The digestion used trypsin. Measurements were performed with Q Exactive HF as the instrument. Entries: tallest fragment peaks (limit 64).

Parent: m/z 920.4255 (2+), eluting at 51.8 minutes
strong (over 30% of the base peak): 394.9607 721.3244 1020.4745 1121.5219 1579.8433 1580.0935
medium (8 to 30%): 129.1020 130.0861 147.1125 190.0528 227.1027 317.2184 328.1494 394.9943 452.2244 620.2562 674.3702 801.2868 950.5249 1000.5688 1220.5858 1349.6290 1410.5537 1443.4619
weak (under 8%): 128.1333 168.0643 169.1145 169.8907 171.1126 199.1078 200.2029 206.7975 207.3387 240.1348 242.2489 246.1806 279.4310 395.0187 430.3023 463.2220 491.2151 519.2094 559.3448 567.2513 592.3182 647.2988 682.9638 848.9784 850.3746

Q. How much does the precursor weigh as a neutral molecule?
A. That works out to 1838.836 Da: (m/z − 1.00728) × 2.

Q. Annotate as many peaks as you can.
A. 147.1125 = y1 +K; 246.1806 = y2 +V; 317.2184 = y3 +A; 430.3023 = y4 +I; 559.3448 = y5 +E; 674.3702 = y6 +D; 950.5249 = y8 +YL; 190.0528 = b1 +[Acetyl]-M[Oxidation]; 1410.5537 = b11; 129.1020 = y1-H2O; 130.0861 = y1-NH3

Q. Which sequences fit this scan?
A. [Acetyl]-M[Oxidation]NDNNDKYLDEIAVK (confidence 0.99)

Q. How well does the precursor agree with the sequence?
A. Calculation gives m/z 920.4251, hence an error of +0.4 ppm.

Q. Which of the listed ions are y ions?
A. y1, y2, y3, y4, y5, y6 and y8.

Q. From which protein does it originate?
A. N-acyl-aliphatic-L-amino acid amidohydrolase (C4Q2I8), residues 1 to 15; it is shared, with other genes numbering 1.

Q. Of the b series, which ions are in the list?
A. b1 and b11.